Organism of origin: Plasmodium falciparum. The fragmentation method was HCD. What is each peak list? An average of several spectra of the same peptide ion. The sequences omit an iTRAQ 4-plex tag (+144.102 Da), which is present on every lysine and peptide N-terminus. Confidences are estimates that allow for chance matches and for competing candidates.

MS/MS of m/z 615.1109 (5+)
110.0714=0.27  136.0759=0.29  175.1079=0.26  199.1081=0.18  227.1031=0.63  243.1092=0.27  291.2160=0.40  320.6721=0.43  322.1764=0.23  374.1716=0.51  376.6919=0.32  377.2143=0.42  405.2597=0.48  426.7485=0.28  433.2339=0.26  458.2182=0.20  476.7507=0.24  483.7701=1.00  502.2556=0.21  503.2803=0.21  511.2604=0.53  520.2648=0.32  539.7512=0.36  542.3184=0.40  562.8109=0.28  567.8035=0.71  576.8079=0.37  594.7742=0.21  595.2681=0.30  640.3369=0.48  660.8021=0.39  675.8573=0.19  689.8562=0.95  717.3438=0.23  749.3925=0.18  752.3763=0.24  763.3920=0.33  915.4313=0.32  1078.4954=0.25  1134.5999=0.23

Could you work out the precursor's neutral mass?
Computed: 3070.518 Da. Method: (m/z − 1.00728) × 5.

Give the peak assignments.
291.2160 y1 +K; 405.2597 y2 +N; 542.3184 y3 +H; 915.4313 y6 +DEE; 458.2182 y6++; 1078.4954 y7 +Y; 539.7512 y7++; 660.8021 y9++ +NQ; 717.3438 y10++ +L; 752.3763 b4; 376.6919 b4++; 433.2339 b5++ +I; 476.7507 b6++ +S; 520.2648 b7++ +S; 576.8079 b8++ +L; 689.8562 b10++ +PE; 763.3920 b11++ +F; 594.7742 y8-H2O++; 595.2681 y8-NH3++; 511.2604 b7-H2O++; 1134.5999 b8-H2O; 567.8035 b8-H2O++; 199.1081 internal PE-CO; 227.1031 internal PE; 243.1092 internal NQ; 374.1716 internal PEF; 503.2803 internal EFIL; 110.0714 imm(H); 136.0759 imm(Y)

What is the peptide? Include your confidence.
WFHHISSLPEFILNQYDEEHNK, almost certain